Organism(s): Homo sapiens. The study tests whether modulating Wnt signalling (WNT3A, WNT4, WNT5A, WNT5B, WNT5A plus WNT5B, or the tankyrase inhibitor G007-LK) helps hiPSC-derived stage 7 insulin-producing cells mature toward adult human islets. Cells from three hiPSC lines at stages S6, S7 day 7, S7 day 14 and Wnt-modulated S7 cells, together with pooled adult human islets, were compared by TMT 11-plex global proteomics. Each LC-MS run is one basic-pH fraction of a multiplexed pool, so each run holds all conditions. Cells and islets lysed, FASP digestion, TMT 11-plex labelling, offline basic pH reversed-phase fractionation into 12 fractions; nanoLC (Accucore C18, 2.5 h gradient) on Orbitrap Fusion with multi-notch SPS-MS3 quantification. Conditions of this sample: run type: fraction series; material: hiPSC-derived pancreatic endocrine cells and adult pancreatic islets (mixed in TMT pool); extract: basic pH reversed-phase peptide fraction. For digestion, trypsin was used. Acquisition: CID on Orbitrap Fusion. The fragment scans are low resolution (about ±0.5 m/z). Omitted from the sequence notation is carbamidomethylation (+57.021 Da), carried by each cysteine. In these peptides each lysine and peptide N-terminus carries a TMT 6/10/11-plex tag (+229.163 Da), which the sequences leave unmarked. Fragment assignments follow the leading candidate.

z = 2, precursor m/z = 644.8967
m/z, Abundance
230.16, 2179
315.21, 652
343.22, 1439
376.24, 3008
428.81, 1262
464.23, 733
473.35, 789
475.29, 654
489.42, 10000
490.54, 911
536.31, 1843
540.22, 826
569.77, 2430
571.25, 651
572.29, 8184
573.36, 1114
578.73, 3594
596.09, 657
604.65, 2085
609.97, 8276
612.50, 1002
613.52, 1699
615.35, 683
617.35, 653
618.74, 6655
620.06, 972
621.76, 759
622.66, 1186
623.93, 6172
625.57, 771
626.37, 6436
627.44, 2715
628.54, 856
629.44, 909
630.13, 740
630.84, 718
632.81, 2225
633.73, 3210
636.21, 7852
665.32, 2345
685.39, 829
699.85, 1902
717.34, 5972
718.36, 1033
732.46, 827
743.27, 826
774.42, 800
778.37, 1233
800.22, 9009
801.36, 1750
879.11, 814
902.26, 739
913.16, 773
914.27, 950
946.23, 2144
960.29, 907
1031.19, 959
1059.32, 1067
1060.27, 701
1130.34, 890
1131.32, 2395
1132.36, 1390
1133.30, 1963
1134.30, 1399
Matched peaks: y1 +K = 376.24 | y2 +L = 489.42 | y4 +LD = 717.34 | b1 +I = 343.22 | b3 +ND = 572.29 | b4 +L = 685.39 | b5 +D = 800.22 | a1 = 315.21 | parent-H2O^2+ = 636.21 | y2 isotope = 490.54 | b3 isotope = 573.36 | y4 isotope = 718.36 | b5 isotope = 801.36
Candidates:
* INDLDLK | fairly high
Elemental formula: C52[13C]8H103N11[15N]2O17
Monoisotopic mass: 1287.7804 Da
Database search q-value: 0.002
Species: Homo sapiens
Measured neutral mass: 1287.779 Da
Order not shown by the fragments: N2-D3